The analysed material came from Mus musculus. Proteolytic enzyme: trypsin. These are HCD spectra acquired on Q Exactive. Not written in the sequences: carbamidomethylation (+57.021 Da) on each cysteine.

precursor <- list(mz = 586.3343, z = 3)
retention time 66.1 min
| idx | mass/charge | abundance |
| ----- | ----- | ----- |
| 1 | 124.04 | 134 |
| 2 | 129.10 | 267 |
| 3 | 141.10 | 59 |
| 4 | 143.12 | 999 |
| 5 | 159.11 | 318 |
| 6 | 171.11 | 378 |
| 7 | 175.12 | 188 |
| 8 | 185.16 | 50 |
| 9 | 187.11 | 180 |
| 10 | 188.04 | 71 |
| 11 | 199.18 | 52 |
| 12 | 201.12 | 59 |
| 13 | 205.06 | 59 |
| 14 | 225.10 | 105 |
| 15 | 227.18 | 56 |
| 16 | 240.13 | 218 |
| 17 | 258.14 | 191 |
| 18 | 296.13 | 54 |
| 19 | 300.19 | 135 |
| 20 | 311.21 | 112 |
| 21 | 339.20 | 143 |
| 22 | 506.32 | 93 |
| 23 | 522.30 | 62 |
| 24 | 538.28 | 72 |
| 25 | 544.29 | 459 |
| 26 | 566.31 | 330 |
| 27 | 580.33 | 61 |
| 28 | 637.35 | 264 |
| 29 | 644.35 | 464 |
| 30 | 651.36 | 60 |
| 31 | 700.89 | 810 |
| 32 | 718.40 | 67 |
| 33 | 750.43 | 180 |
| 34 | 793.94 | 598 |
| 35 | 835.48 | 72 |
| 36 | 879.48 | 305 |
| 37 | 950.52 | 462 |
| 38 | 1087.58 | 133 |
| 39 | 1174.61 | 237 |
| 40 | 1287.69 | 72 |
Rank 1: GLSVLLSHAK[+114.0429]APFFR, almost certain, 99%
Modifications: a diglycine remnant of ubiquitin on K10 | Precursor error: +1.5 ppm | Share of listed intensity explained: 87% | Cleavages seen: 12 of 14 | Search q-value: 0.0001 | Observed mass: 1755.981 Da | Order not shown by the fragments: G1-L2, P12-F13
Fragment annotation: 175.12 = y1; 566.31 = y4; 637.35 = y5; 879.48 = y6; 950.52 = y7; 1087.58 = y8; 544.29 = y8^2; 1174.61 = y9; 1287.69 = y10; 644.35 = y10^2; 700.89 = y11^2; 750.43 = y12^2; 793.94 = y13^2; 171.11 = b2; 258.14 = b3; 718.40 = b13^2; 240.13 = b3-H2O; 339.20 = b4-H2O; 143.12 = a2; 580.33 = parent-H2O^3; 159.11 = internal-SV-CO; 187.11 = internal-SV; 199.18 = internal-LL-CO; 201.12 = internal-LS; 225.10 = internal-SH; 227.18 = internal-LL; 296.13 = internal-SHA; 300.19 = internal-LSV